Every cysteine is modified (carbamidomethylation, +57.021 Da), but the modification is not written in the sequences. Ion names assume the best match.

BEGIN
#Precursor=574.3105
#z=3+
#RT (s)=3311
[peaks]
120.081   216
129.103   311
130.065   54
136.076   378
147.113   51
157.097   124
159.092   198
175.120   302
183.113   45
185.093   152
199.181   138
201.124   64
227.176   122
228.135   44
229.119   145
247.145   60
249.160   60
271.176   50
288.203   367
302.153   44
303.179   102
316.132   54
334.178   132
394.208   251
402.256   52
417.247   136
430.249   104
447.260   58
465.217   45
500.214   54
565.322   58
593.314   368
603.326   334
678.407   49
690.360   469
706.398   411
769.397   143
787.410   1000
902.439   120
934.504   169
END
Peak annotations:
175.12 → y1 +R
288.20 → y2 +I
417.25 → y3 +E
603.33 → y4 +W
690.36 → y5 +S
787.41 → y6 +P
394.21 → y6 2+
902.44 → y7 +D
430.25 → b4
593.31 → b5 +Y
706.40 → b6 +I
934.50 → b8 +LD
271.18 → y2-NH3
769.40 → y6-H2O
402.26 → a4
565.32 → a5
678.41 → a6
157.10 → internal PS-CO
185.09 → internal PS
199.18 → internal IL-CO
201.12 → internal LD-CO
227.18 → internal IL
229.12 → internal LD
302.15 → internal MGI
316.13 → internal WE
334.18 → internal GIY
447.26 → internal GIYI
465.22 → internal MGIY
500.21 → internal PSWE
136.08 → imm Y
159.09 → imm W
Candidates:
1. KMGIYILDPSWEIR, probability 0.99
Modified residues: none
Monoisotopic mass: 1719.9018 Da
Error: +4.6 ppm
Backbone bonds with an ion: 10 of 13
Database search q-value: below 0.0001
Protein match: FAT atypical cadherin 1 (Fat1, A0A1L1SQU7)
Residues: 59-72
Species: Mus musculus
Precursor neutral mass: 1719.910 Da
Residues the ladder does not order: K1-I4

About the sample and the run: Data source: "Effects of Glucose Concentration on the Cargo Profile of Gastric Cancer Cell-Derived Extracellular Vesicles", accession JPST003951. The specimen is from Mus musculus. Sample conditions: strain: GAN-KP gastric cancer cells; material: extracellular vesicles from conditioned medium. Proteins were cut into peptides with trypsin. Instrument = Q Exactive.